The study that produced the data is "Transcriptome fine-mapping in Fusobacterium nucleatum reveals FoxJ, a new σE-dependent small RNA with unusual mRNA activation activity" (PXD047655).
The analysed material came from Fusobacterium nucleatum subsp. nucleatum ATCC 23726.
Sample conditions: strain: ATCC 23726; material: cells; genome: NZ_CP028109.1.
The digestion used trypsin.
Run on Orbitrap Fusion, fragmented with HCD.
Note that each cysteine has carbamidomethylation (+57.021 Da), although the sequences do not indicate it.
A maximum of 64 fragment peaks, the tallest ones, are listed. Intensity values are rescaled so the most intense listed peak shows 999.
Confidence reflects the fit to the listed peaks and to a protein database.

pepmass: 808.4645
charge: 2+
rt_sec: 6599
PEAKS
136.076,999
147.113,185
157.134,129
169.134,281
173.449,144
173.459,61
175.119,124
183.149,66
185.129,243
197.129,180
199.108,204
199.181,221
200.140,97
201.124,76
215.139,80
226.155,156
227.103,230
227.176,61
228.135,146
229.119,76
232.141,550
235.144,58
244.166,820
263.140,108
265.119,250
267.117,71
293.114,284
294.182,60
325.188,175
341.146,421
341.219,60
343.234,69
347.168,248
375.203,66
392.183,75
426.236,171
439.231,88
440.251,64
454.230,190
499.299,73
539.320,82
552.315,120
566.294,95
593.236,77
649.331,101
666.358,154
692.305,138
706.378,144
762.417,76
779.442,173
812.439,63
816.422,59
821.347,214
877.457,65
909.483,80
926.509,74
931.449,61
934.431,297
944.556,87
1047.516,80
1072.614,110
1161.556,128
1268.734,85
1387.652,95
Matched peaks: 147.113 [y1 +K]; 244.166 [y2 +P]; 343.234 [y3 +V]; 944.556 [y8]; 1072.614 [y9 +Q]; 1268.734 [y11 +PV]; 185.129 [b2 +IA]; 226.155 [y2-H2O]; 157.134 [a2]; 325.188 [int. PVQ]; 341.219 [int. LNI]; 375.203 [int. NIF]; 439.231 [int. PVQN]; 552.315 [int. PVQNL]; 666.358 [int. PVQNLN]; 136.076 [Y immonium]
Peptide: IAYPVQNLNIFVPK, 99%
Mods: none
Formula: C78H122N18O19
Error: +0.7 ppm
Backbone bonds with an ion: 7 of 13
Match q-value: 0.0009
Protein: peptidoglycan glycosyltransferase (pbpC, D5RAI9)
Species: Fusobacterium nucleatum
Stretches of unproven order: I1-A2, P4-V5, N7-F11